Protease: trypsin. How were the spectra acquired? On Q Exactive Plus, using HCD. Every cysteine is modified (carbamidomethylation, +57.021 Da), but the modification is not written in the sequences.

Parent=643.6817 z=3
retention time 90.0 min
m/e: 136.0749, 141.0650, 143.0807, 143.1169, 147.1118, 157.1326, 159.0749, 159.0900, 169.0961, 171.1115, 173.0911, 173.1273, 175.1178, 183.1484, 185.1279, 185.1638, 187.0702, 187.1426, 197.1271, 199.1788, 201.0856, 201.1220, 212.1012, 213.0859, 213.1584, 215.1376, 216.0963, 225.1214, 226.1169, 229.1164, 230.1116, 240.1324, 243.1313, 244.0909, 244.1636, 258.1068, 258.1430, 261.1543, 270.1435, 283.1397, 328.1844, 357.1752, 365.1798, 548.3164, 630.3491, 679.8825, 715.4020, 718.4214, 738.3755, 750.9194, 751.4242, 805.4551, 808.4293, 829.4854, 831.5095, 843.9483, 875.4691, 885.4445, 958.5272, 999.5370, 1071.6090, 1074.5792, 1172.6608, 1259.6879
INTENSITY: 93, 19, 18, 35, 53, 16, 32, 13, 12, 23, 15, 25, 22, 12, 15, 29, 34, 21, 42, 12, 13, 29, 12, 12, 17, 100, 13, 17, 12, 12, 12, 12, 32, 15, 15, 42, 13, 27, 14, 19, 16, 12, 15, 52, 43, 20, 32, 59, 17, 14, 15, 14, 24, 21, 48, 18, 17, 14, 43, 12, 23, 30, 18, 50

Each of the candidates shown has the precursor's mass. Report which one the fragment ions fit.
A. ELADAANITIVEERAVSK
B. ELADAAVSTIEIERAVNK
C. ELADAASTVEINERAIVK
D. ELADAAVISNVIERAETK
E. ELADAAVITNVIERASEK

The answer is B.

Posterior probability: 99%
Peak annotations:
  147.11 y1
  215.14 a2
  225.12 b2-H2O
  240.13 internal-AVS-H2O
  243.13 b2
  258.11 internal-ADA
  258.14 internal-AVS
  261.15 y2
  357.18 internal-DAAV
  630.35 y11²⁺
  679.88 y12²⁺
  715.40 y13²⁺
  750.92 y14²⁺
  751.42 y14²⁺ M+1
  808.43 y15²⁺
  829.49 y7
  843.95 y16²⁺
  958.53 y8
  1071.61 y9
  1172.66 y10
  1259.69 y11